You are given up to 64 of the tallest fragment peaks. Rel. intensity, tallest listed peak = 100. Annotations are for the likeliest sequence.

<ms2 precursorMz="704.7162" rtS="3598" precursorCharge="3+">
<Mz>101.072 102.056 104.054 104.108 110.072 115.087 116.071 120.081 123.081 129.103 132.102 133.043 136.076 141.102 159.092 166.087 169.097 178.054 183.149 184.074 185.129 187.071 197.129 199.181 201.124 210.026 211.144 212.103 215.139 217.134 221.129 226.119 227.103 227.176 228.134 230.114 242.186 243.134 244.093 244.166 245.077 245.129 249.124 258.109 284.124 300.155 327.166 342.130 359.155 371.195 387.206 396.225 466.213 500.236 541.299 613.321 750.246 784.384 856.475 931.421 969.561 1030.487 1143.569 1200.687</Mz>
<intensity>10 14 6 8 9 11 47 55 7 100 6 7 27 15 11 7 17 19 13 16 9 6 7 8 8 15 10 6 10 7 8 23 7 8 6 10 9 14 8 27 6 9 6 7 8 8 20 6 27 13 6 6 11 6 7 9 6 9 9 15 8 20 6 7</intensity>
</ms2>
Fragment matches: 116.071: y1 +P, 244.166: y2 +K, 856.475: y8, 969.561: y9 +L, 541.299: b5, 784.384: b8 +ADG, 931.421: b9 +M[+15.9949], 466.213: b9^2, 1030.487: b10 +V, 1143.569: b11 +I, 226.119: b2-H2O, 227.103: b2-NH3, 244.093: int ADG, 258.109: int ADA, 300.155: int LAD, 371.195: int LADA, 102.056: immonium E, 104.054: immonium M
Ranking:
* KDPSLADGM[+15.9949]VILELADAIKP (90%)
Modified residues: oxidation on M9 | Calculated mass: 2111.1184 Da | Precursor error: +4.0 ppm | Share of listed intensity explained: 29%

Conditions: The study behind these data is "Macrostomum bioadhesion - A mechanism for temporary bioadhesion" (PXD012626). Biological source: Macrostomum lignano. The sample: strain: DV1; material: tail tissue; extract: deglycosylated. The digesting enzyme was Lys-N. Run on Q Exactive, fragmented with HCD.